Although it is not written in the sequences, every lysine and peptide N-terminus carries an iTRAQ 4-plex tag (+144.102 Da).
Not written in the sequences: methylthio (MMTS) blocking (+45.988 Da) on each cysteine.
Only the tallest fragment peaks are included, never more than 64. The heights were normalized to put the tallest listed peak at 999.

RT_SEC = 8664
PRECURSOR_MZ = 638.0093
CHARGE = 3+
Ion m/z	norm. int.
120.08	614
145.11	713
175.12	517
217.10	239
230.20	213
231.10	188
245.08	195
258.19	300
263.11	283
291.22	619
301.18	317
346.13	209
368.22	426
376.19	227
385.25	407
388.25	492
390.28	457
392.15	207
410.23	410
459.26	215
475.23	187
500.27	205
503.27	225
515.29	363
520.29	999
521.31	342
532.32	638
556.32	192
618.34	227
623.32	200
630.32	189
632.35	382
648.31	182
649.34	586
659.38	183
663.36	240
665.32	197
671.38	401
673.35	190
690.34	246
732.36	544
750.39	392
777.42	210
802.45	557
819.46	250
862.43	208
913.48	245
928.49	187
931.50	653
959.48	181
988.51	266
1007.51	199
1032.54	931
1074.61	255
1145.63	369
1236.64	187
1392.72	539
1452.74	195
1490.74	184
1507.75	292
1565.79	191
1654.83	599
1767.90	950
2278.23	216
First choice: LFDETLTEMRFPLR [confident]
Mods: only the fixed ones | Formula: C84[13C]3H138N21[15N]O24S | Theoretical neutral mass: 1911.0046 Da | Share of listed intensity explained: 50% | Bonds covered: 9 of 13 | Observed mass: 1911.006 Da
Ion assignments: 120.08 = imm F, 145.11 = intact tag, 175.12 = y1, 230.20 = a1, 258.19 = b1, 368.22 = y3-NH3, 385.25 = y3, 410.23 = y6²⁺, 515.29 = y4-NH3, 520.29 = b3, 532.32 = y4, 632.35 = y10²⁺, 649.34 = b4, 732.36 = b5-H2O, 750.39 = b5, 802.45 = y6-NH3, 819.46 = y6, 1032.54 = y8-NH3, 1145.63 = y9-NH3, 1392.72 = y11, 1490.74 = y12-NH3, 1507.75 = y12, 1654.83 = y13

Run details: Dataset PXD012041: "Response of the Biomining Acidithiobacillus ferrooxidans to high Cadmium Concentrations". Taxonomy: Acidithiobacillus ferrooxidans ATCC 53993. Sample details: strain: ATCC 53993; material: cells; itraq mix: control (114), adapted to 100 mM CdSO4 (115), 60 min shock in 75 mM CdSO4 (116). Digest: trypsin. Spectrometer: TripleTOF 5600.